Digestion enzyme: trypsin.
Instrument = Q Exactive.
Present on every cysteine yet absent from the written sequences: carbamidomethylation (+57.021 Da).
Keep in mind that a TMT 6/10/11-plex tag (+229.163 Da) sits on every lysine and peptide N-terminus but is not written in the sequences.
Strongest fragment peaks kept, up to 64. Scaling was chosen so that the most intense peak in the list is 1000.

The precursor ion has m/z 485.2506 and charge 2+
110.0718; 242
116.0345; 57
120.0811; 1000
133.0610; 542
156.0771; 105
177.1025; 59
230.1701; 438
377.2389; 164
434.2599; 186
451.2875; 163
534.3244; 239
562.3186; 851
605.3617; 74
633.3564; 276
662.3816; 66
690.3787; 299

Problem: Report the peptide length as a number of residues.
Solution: It contains 7 residues.

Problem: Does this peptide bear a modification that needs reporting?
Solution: Negative.

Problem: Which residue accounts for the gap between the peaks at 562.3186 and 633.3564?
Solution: The gap equals 71.0378 and corresponds to alanine (A), which has a residue mass of 71.0371.

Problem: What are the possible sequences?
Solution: FGQAGFN
P(correct): 0.99

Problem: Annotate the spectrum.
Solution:
- 116.0345: y1-17
- 120.0811: imm F
- 133.0610: y1
- 230.1701: intact tag
- 377.2389: b1
- 434.2599: b2
- 534.3244: a3
- 562.3186: b3
- 605.3617: a4
- 633.3564: b4
- 662.3816: a5
- 690.3787: b5

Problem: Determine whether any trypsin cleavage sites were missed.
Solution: None were missed.

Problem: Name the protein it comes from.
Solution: Hemoglobin subunit beta-1 (ba1, Q90486), residues 119 to 125; number of other genes with the same peptide: 1.